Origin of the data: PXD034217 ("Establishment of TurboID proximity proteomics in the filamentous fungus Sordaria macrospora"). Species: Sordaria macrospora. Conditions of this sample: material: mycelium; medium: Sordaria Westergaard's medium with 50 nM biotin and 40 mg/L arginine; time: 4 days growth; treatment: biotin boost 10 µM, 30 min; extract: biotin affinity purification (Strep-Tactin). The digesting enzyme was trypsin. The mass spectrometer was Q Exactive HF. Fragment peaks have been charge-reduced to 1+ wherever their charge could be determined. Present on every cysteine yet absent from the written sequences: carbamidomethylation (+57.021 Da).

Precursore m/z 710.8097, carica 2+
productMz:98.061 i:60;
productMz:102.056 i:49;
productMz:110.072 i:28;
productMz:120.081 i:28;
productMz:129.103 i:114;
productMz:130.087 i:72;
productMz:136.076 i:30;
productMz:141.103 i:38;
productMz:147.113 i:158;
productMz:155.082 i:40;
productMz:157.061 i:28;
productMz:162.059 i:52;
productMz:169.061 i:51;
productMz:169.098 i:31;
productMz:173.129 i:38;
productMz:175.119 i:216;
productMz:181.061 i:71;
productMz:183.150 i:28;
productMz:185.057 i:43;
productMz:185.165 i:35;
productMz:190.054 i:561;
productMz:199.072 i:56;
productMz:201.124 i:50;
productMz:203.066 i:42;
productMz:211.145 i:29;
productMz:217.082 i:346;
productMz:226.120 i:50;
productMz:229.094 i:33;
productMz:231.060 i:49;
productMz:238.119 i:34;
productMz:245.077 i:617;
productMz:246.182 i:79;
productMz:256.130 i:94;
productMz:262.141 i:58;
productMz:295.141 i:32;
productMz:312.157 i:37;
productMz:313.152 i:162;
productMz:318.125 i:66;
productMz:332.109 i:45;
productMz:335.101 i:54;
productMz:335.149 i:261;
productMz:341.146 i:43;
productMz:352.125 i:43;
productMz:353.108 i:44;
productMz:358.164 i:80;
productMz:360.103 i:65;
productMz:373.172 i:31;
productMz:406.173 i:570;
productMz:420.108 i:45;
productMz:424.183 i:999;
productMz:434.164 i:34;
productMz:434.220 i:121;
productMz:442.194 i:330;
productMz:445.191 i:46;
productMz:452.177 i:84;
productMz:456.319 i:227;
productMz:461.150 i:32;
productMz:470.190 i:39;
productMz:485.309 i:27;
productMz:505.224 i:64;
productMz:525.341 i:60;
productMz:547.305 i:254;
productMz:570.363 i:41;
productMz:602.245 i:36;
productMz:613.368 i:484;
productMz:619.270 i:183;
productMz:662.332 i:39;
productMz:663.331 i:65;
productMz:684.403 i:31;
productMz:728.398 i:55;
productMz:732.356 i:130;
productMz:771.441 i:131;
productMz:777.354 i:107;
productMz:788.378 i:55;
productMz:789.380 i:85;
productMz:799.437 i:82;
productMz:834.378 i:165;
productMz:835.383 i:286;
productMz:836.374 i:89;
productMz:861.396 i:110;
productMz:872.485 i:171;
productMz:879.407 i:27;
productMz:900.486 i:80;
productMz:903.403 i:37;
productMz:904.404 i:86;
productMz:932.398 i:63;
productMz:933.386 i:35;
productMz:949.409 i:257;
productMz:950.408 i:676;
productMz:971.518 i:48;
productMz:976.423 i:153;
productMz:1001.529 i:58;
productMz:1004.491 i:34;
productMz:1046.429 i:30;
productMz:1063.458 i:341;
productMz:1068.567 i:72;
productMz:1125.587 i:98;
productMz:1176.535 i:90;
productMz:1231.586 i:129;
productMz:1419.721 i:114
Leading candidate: DELSDEINNEDK (prob. 99%)
Mods: none; Formula: C56H89N15O28; Monoisotopic mass: 1419.6001 Da; Intensity explained: 23%; Backbone bonds with an ion: 9 of 11; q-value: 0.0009; Protein's organism: Sordaria macrospora; Precursor neutral mass: 1419.605 Da; Order not fixed by the main ion series: D1-E2, N9-E10
Peak assignments: 147.113 y1, 262.141 y2, 505.224 y4, 619.270 y5, 732.356 y6, 861.396 y7, 976.423 y8, 1063.458 y9, 1176.535 y10, 245.077 b2, 358.164 b3, 445.191 b4, 129.103 y1-18, 130.087 y1-17, 373.172 y3-18, 602.245 y5-17, 1046.429 y9-17, 217.082 a2, 332.109 SDE internal, 102.056 imm E